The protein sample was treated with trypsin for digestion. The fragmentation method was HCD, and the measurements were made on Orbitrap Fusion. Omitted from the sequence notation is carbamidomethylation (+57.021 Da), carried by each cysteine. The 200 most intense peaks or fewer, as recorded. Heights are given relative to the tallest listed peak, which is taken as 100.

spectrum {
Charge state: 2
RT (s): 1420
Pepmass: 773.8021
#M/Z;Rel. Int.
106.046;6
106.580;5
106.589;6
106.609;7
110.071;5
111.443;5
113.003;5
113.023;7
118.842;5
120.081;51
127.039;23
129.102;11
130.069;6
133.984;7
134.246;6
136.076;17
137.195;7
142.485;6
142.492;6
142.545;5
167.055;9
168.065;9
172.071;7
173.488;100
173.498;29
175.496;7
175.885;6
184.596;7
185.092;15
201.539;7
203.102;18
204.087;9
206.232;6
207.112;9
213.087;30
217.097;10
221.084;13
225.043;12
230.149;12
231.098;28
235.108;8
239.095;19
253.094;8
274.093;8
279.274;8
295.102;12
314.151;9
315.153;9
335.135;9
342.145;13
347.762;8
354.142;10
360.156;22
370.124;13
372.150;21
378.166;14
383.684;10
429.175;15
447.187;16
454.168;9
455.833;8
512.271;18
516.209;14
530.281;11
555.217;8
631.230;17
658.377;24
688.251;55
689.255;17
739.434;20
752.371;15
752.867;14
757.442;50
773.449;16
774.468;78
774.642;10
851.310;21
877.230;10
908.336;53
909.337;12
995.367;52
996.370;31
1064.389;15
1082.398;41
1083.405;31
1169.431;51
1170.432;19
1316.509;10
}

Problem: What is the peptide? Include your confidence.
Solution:
- ETFSSSGYGGSDHTD - high, 99%

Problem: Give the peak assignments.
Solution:
immonium H	110.071
immonium F	120.081
immonium Y	136.076
a2+	203.102
internal-FS-CO	207.112
b2-H2O+	213.087
internal-FS-H2O	217.097
b2+	231.098
internal-FS	235.108
internal-DH	253.094
internal-GYGG	335.135
y3-H2O+	354.142
b3-H2O+	360.156
y3+	372.150
b3+	378.166
b4-H2O+	447.187
y6+	631.230
y7+	688.251
y7+ isotope	689.255
y8+	851.310
y9+	908.336
y9+ isotope	909.337
y10+	995.367
y10+ isotope	996.370
y11-H2O+	1064.389
y11+	1082.398
y11+ isotope	1083.405
y12+	1169.431
y12+ isotope	1170.432
y13+	1316.509